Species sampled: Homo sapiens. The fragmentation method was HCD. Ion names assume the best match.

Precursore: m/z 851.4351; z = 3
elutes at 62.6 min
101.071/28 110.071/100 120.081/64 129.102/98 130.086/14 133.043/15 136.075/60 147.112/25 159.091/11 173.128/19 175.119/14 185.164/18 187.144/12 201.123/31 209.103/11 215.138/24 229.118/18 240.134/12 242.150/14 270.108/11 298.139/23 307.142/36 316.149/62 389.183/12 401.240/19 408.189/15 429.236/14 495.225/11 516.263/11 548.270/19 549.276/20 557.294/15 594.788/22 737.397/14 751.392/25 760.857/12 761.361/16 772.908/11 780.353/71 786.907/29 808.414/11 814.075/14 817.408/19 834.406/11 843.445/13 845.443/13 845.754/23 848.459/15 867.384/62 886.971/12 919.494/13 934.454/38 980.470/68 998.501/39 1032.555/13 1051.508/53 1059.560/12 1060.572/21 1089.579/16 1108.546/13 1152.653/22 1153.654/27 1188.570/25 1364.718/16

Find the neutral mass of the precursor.
Computed: 2551.283 Da. Method: (m/z − 1.00728) × 3.

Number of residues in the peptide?
23 residues long.

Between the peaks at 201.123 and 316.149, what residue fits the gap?
Observed 115.026, residue mass 115.027, matched to aspartate (D).

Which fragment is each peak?
147.112 (y1), 307.142 (y2), 408.189 (y3), 495.225 (y4), 780.353 (y7), 867.384 (y8), 980.470 (y9), 1051.508 (y10), 1188.570 (y11), 594.788 (y11²⁺), 760.857 (y14²⁺), 817.408 (y15²⁺), 934.454 (y17²⁺), 998.501 (y18²⁺), 201.123 (b2), 316.149 (b3), 429.236 (b4), 557.294 (b5), 848.459 (b7), 919.494 (b8), 1032.555 (b9), 1089.579 (b10), 1364.718 (b12), 751.392 (b13²⁺), 786.907 (b14²⁺), 843.445 (b15²⁺), 886.971 (b16²⁺), 129.102 (y1-H2O), 130.086 (y1-NH3), 298.139 (b3-H2O), 173.128 (a2), 401.240 (a4), 845.754 (prec-NH3³⁺), 209.103 (int. HA), 229.118 (int. DL), 242.150 (int. LQ), 101.071 (immonium Q), 110.071 (immonium H), 120.081 (immonium F), 133.043 (immonium C(cam)), 136.075 (immonium Y), 761.361 (y14²⁺ M+1)

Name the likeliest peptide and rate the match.
LSDLQKYALGFQHALSPSTSTC[Carbamidomethyl]K - very high

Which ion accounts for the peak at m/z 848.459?
m/z 848.459 is due to b7, that is, the first 7 residues (LSDLQKY), charge 1+.

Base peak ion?
Identity of m/z 110.071: immonium H - the immonium ion of histidine.

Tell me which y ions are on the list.
y1, y2, y3, y4, y7, y8, y9, y10, y11, y14, y15, y17 and y18.

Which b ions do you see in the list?
b2, b3, b4, b5, b7, b8, b9, b10, b12, b13, b14, b15 and b16.